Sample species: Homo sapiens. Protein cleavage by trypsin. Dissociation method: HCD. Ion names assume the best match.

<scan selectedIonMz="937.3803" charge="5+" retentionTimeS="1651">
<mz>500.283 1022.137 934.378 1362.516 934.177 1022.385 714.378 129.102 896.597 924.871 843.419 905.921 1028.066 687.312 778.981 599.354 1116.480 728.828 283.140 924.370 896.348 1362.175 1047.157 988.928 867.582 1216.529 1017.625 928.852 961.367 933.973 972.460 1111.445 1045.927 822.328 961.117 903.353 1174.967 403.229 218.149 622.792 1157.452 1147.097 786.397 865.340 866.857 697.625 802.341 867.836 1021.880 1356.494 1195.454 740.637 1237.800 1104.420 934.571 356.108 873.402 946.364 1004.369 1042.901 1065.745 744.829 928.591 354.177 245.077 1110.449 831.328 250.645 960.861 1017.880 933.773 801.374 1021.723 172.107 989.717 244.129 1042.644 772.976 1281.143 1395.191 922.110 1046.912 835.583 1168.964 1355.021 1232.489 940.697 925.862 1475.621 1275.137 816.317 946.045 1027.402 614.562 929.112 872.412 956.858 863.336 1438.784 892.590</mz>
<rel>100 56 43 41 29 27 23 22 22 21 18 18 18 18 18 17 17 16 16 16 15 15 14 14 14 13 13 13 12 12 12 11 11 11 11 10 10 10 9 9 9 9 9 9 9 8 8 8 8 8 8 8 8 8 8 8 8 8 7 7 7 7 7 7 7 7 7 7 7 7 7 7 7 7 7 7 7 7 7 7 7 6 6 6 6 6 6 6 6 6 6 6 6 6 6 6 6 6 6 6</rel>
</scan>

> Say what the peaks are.
129.102 y(1)-H2O, 218.149 y(2), 250.645 y(5)++, 283.140 int. PGQ, 354.177 int. PGQA, 403.229 y(4), 500.283 y(5), 599.354 y(6), 622.792 b(10)++, 687.312 b(11)++, 697.625 b(17)+++, 714.378 y(7), 740.637 b(18)+++, 744.829 b(12)++, 778.981 b(19)+++, 801.374 b(6), 802.341 b(13)++, 843.419 y(8), 866.857 b(14)++, 872.412 b(7), 903.353 b(22)+++, 924.370 b(15)++, 924.871 b(15)++ M+1, 933.773 precursor-H2O^5, 933.973 precursor-NH3^5, 934.177 precursor-NH3^5 M+1, 934.378 precursor-NH3^5 M+2, 934.571 precursor-NH3^5 M+3, 946.045 y(24)+++, 946.364 b(23)+++, 972.460 y(9), 1027.402 y(26)+++, 1045.927 b(17)++, 1065.745 y(27)+++, 1110.449 b(18)++, 1116.480 b(9), 1147.097 y(29)+++, 1174.967 y(20)++, 1216.529 y(11), 1232.489 b(20)++, 1237.800 b(30)+++, 1362.175 b(33)+++, 1362.516 b(33)+++ M+1, 1395.191 b(34)+++

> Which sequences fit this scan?
RKEEEEAEDKEDDEDKDEDEEDEEDKEEDEEEDVPGQAK
Conf.: high, 99%